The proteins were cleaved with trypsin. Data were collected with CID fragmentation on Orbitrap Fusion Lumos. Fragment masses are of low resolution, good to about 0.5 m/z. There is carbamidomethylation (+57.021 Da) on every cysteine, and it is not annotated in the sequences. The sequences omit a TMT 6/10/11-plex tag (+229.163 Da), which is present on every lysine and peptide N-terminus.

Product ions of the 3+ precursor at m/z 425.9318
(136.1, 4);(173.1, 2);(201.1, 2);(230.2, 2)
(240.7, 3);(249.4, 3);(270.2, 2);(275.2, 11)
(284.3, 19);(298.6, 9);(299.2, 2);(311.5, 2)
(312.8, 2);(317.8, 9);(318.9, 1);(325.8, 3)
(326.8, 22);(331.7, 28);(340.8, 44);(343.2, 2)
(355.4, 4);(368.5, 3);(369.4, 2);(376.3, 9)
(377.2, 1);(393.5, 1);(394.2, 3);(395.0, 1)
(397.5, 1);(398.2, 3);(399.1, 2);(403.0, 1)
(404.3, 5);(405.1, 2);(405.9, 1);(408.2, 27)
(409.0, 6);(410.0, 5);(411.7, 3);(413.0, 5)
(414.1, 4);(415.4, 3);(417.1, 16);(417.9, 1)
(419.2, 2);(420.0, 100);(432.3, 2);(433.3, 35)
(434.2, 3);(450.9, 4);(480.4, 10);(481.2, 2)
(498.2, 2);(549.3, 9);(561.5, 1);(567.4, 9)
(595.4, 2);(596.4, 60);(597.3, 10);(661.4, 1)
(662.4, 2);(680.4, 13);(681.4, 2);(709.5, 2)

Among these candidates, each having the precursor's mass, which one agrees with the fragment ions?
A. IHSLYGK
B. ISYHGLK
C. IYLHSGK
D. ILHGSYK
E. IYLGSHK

The peptide is IHSLYGK (A). b and y ions matched to peaks: 15 for A, 4 for B, 4 for C, 6 for D and 3 for E.

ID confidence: 0.99
Ion assignments:
376.3	y1 +K
433.3	y2 +G
596.4	y3 +Y
709.5	y4 +L
355.4	y4(2+)
480.4	b2 +IH
240.7	b2(2+)
567.4	b3 +S
284.3	b3(2+)
680.4	b4 +L
340.8	b4(2+)
450.9	b6(2+) +YG
549.3	b3-H2O
662.4	b4-H2O
331.7	b4-H2O(2+)
420.0	prec-H2O(3+)
136.1	Y immonium
377.2	y1 M+1
434.2	y2 M+1
481.2	b2 M+1
597.3	y3 M+1
681.4	b4 M+1